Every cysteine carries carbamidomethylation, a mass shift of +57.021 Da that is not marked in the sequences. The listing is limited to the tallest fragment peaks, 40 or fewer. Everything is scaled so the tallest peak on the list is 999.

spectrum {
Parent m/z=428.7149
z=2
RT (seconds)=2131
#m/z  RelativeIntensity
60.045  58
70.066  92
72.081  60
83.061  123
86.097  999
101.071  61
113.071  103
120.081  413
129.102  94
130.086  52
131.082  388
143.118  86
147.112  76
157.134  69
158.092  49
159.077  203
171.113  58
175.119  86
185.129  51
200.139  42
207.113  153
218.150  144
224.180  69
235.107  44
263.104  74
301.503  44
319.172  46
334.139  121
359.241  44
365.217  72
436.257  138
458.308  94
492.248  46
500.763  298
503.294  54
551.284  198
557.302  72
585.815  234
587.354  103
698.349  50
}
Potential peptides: {"ASFDAFAK": 0.99}
PTMs: none
Elemental formula: C40H57N9O12
Matched intensity: 39%
Cleavages seen: 6 of 7
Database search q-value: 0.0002
From protein: Small ribosomal subunit protein bS16 (rpsP, A0ABY6ICD4)
Order not shown by the fragments: A1-S2
Peak labels: 120.08 (imm F); 131.08 (a2); 159.08 (b2); 551.28 (y5); 218.15 (y2); 436.26 (y4); 334.14 (int(FDA)); 129.10 (y1-H2O); 147.11 (y1); 365.22 (y3); 60.05 (imm S); 130.09 (y1-NH3); 698.35 (y6); 200.14 (y2-H2O)

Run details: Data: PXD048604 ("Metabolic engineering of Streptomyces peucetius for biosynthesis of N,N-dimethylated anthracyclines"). Derived from Streptomyces peucetius subsp. caesius. The digest was prepared with trypsin. Spectra were acquired by HCD fragmentation; the instrument was Q Exactive HF.